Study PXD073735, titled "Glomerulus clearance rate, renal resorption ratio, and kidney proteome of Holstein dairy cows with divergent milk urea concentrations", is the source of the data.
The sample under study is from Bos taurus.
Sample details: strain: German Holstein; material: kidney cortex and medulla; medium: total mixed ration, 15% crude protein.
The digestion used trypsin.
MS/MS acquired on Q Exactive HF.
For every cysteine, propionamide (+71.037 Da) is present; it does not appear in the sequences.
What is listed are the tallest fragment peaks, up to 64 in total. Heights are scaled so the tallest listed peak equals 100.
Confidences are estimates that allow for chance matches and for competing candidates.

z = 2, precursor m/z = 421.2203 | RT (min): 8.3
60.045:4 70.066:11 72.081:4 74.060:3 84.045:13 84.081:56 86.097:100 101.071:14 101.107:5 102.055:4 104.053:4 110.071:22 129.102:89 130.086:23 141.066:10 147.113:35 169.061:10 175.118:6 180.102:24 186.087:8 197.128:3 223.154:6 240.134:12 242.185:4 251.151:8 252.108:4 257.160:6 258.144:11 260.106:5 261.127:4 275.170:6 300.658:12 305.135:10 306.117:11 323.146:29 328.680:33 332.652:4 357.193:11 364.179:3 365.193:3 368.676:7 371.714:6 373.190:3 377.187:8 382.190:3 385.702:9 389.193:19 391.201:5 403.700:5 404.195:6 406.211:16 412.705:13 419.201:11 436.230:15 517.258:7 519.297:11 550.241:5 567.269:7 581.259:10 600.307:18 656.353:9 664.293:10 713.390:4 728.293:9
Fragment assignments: 147.11 -> y1 +K, 275.17 -> y2 +Q, 406.21 -> y3 +M, 519.30 -> y4 +I, 656.35 -> y5 +H, 328.68 -> y5^2+, 385.70 -> y6^2+ +N, 186.09 -> b2 +AN, 323.15 -> b3 +H, 436.23 -> b4 +I, 567.27 -> b5 +M, 129.10 -> y1-H2O, 130.09 -> y1-NH3, 257.16 -> y2-H2O, 258.14 -> y2-NH3, 377.19 -> y6-NH3^2+, 169.06 -> b2-NH3, 305.14 -> b3-H2O, 306.12 -> b3-NH3, 419.20 -> b4-NH3, 550.24 -> b5-NH3, 412.71 -> precursor-NH3^2+, 223.15 -> internal HI-CO, 251.15 -> internal HI, 252.11 -> internal NH, 260.11 -> internal MQ, 365.19 -> internal NHI, 373.19 -> internal IMQ, 382.19 -> internal HIM, 84.05 -> imm(Q-NH3), 84.08 -> imm(K-NH3), 86.10 -> imm(L/I), 101.07 -> imm(Q), 101.11 -> imm(K), 104.05 -> imm(M), 110.07 -> imm(H)
Candidate: ANHIMQK
Estimated probability: 0.99
Mods: none; Formula: C35H60N12O10S; Theoretical neutral mass: 840.4276 Da; Precursor error: -1.9 ppm; Matched intensity: 74%; Bonds covered: 6 of 6; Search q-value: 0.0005; Precursor neutral mass: 840.426 Da